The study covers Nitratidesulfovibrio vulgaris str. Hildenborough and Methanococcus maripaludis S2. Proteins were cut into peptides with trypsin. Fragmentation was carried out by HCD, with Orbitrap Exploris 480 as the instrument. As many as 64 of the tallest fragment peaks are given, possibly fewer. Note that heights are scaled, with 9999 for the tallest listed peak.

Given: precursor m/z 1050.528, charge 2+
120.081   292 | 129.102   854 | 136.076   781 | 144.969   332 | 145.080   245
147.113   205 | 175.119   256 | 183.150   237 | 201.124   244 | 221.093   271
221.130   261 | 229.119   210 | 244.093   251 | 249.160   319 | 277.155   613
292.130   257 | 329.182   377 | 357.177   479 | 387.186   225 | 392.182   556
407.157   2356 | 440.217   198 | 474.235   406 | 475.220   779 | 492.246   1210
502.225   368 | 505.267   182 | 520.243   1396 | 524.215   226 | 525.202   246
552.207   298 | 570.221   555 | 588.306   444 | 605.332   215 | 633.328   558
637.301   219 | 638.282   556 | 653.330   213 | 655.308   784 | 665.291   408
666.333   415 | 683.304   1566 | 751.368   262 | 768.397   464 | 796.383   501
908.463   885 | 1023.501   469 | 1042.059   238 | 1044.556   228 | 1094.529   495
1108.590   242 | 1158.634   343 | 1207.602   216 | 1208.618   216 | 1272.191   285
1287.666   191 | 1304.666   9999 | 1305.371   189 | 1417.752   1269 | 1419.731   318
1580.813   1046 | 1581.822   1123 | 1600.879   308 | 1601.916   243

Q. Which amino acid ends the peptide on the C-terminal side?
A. R (arginine).

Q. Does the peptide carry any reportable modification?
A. No reportable modification.

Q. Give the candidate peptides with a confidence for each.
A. YGADIYIPIADLEAYWAR [99%]

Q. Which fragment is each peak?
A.
175.119 → y1
666.333 → y5
908.463 → y7
1094.529 → y9
1304.666 → y11
1417.752 → y12
1580.813 → y13
221.093 → b2
292.130 → b3
407.157 → b4
520.243 → b5
683.304 → b6
796.383 → b7
665.291 → b6-H2O
1287.666 → b12-H2O
492.246 → a5
655.308 → a6
768.397 → a7
201.124 → int DI-CO
229.119 → int DI
244.093 → int GAD
249.160 → int IY-CO
277.155 → int IY
357.177 → int GADI
392.182 → int DIY
505.267 → int DIYI
136.076 → immonium Y
1581.822 → y13 13C

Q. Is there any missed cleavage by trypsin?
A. Zero missed sites.

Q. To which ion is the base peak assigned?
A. Assignment for m/z 1304.666: y11, i.e. the last 11 residues (PIADLEAYWAR), charge 1+.

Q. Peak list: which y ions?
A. y1, y5, y7, y9, y11, y12 and y13.

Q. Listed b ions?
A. b2, b3, b4, b5, b6 and b7.